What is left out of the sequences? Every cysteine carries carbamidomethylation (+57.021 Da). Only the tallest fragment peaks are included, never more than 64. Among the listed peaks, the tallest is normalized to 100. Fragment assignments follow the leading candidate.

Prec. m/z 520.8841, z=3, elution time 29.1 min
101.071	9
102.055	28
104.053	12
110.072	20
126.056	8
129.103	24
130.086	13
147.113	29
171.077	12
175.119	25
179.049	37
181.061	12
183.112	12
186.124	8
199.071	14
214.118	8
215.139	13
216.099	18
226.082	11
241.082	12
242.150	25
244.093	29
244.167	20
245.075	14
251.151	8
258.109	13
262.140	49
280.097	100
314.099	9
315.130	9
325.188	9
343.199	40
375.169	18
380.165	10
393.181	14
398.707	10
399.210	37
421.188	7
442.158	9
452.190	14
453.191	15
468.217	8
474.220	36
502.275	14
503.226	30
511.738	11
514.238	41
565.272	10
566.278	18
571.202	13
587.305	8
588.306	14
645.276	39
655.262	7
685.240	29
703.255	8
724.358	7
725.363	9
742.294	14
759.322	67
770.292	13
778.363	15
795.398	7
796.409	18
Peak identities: 101.071 (a1), 102.055 (E immonium), 104.053 (M immonium), 110.072 (H immonium), 175.119 (y1), 199.071 (b2-NH3), 216.099 (b2), 314.099 (b3-NH3), 380.165 (y6^2+), 399.210 (y3), 421.188 (y7-NH3^2+), 442.158 (b4-H2O), 514.238 (y4), 571.202 (b5-H2O), 645.276 (y5), 685.240 (b6-H2O), 703.255 (b6), 742.294 (y6-NH3), 759.322 (y6)
Proposed peptide: QSDEENVNMDSHR (near certain)
Calculated mass: 1559.6270 Da
Precursor mass error: +2.2 ppm
Intensity explained: 34%
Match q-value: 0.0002
From protein: CD99 molecule (chicken D blood group) (CD99, A0A8V0XC28)
Likely interfering peptide: NEAHLPDDK [z=2] - 147.113 (y1), 244.093 (b2), 262.140 (y2), 315.130 (b3), 452.190 (b4), 474.220 (y4), 565.272 (b5), 587.305 (y5), 795.398 (y7)

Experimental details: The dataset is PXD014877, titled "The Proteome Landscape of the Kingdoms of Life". Recorded for this sample: organism: Gallus gallus; fraction: high-pH fraction 7. Digestion of the proteins employed trypsin. Peptides were fragmented with HCD and the spectra were recorded on Q Exactive.